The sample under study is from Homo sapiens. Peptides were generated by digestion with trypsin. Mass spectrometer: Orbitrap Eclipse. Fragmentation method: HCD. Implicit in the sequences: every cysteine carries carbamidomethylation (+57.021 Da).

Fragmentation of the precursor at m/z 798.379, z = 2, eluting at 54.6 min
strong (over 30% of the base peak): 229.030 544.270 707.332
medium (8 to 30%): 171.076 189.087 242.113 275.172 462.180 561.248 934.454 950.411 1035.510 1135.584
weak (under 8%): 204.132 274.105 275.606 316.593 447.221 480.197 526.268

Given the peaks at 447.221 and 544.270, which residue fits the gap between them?
Spacing 97.049 -> proline (P), residue mass 97.053.

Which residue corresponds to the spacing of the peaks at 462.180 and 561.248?
Spacing 99.068 -> valine (V), residue mass 99.068.

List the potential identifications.
TSASDVTNIYPGDAGK (prob. 99%)

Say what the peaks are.
b(2)-18 (171.076), b(2) (189.087), y(2) (204.132), b(3)-18 (242.113), y(3) (275.172), y(5) (447.221), b(5) (462.180), y(6)-18 (526.268), y(6) (544.270), b(6) (561.248), y(7) (707.332), y(9) (934.454), y(10) (1035.510)